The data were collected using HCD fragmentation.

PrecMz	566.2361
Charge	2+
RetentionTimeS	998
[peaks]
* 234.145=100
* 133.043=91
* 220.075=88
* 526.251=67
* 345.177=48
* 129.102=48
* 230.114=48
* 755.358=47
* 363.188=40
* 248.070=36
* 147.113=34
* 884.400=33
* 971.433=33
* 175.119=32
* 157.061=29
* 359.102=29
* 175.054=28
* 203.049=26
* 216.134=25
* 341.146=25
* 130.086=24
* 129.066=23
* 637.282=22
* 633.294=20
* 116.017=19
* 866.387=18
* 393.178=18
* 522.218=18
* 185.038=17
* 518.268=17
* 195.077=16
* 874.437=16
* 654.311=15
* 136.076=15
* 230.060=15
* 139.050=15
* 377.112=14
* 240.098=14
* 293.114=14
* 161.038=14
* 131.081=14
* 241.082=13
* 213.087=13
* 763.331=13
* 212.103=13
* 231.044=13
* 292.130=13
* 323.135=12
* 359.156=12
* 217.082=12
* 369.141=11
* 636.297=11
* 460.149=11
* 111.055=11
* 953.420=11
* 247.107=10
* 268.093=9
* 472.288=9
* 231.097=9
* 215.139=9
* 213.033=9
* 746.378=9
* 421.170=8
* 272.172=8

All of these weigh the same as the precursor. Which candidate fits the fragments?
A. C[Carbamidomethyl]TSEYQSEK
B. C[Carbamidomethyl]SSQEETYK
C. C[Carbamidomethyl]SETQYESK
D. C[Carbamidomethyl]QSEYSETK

Answer: C, C[Carbamidomethyl]SETQYESK. For the b and y ions, the match counts are 4 for A, 4 for B, 10 for C and 2 for D.

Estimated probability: 0.99
Fragment ions:
y1-H2O+: 129.102
y1-NH3+: 130.086
a1+: 133.043
imm(Y): 136.076
y1+: 147.113
internal TQ-H2O: 212.103
internal ET-H2O: 213.087
y2-H2O+: 216.134
internal SE: 217.082
a2+: 220.075
b2-H2O+: 230.060
internal TQ: 230.114
internal ET: 231.097
y2+: 234.145
b2+: 248.070
internal QY: 292.130
internal YE: 293.114
internal ETQ-H2O: 341.146
y3-H2O+: 345.177
b3-H2O+: 359.102
internal ETQ: 359.156
y3+: 363.188
b3+: 377.112
internal TQY: 393.178
internal QYE: 421.170
b4-H2O+: 460.149
internal ETQY: 522.218
y4+: 526.251
y5-H2O+: 636.297
y5-NH3+: 637.282
y5+: 654.311
y6+: 755.358
y7-H2O+: 866.387
y7+: 884.400
y8-H2O+: 953.420
y8+: 971.433